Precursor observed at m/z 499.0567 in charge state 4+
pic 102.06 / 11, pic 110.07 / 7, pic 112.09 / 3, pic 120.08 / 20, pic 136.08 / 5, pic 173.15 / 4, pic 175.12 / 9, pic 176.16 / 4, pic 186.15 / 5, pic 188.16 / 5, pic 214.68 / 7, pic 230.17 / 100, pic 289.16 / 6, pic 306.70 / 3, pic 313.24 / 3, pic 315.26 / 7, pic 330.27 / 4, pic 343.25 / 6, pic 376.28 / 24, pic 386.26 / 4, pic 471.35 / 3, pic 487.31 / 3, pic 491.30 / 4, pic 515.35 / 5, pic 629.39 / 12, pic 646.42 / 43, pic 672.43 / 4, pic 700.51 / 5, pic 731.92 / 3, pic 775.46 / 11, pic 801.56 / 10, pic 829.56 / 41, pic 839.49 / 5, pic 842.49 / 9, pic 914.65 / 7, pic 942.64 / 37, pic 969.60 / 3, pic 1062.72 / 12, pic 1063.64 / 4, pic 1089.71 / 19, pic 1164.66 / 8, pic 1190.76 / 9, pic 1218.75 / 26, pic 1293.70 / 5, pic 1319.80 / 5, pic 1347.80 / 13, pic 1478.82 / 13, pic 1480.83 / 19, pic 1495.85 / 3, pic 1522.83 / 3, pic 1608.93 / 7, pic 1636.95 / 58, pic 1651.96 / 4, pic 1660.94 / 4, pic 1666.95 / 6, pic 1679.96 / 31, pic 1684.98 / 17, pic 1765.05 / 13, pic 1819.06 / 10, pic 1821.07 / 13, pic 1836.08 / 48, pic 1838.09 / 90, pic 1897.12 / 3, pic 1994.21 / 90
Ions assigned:
376.28: y1
646.42: y3
775.46: y4
1164.66: y7
1293.70: y8
343.25: b1
700.51: b2
829.56: b3
942.64: b4
1089.71: b5
1218.75: b6
1347.80: b7
515.35: y2-NH3
629.39: y3-NH3
315.26: a1
801.56: a3
914.65: a4
1190.76: a6
1319.80: a7
102.06: Imm-E
112.09: Imm-R-NH3
120.08: Imm-F
230.17: whole tag
Shortlist:
* [+229.1629]-LK[+229.1629]ELFEENRK[+229.1629] | confident, 99%
Molecular formula: C82[13C]12H156N19[15N]3O24; Calculated mass: 1992.1976 Da; Mass error: +0.0 ppm; Explained intensity: 44%; Protein: Protein TASOR (TASOR, Q9UK61); Taxon: Homo sapiens; Residues whose order the peaks leave open: N8-R9

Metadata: Organism: Homo sapiens. The proteins were cleaved with trypsin. Run on Q Exactive HF-X. Fragments with a clear isotope pattern were recalculated as singly charged ions.